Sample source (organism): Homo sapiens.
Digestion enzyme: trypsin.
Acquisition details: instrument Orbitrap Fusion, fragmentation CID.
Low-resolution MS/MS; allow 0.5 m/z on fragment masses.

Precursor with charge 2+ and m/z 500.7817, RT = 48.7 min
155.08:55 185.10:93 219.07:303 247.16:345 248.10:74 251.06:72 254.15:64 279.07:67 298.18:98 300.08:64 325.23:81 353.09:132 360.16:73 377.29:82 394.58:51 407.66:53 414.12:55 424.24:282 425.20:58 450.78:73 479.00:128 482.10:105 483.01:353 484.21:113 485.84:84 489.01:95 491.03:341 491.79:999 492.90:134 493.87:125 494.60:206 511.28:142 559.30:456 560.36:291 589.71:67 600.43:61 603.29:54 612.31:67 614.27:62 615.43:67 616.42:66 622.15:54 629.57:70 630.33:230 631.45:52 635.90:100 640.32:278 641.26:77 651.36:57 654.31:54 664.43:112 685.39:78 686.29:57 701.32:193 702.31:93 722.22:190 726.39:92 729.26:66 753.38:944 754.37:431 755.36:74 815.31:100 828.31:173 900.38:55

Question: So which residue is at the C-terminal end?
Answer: Lysine (K).

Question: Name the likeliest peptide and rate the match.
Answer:
- EGIAASFAVK(+8) [99%]

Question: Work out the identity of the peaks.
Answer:
  155.08 y1
  254.15 y2
  300.08 b3
  325.23 y3
  353.09 b4-H2O
  424.24 b5-H2O
  425.20 b5-H2O isotope
  491.79 p-H2O++
  511.28 b6-H2O
  559.30 y5
  612.31 y6-H2O
  630.33 y6
  631.45 y6 isotope
  701.32 y7
  702.31 y7 isotope
  729.26 b8-H2O
  828.31 b9-H2O

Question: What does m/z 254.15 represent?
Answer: Ion y2 is the peak at m/z 254.15: the last 2 residues (VK), charge 1+.

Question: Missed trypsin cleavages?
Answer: No missed sites.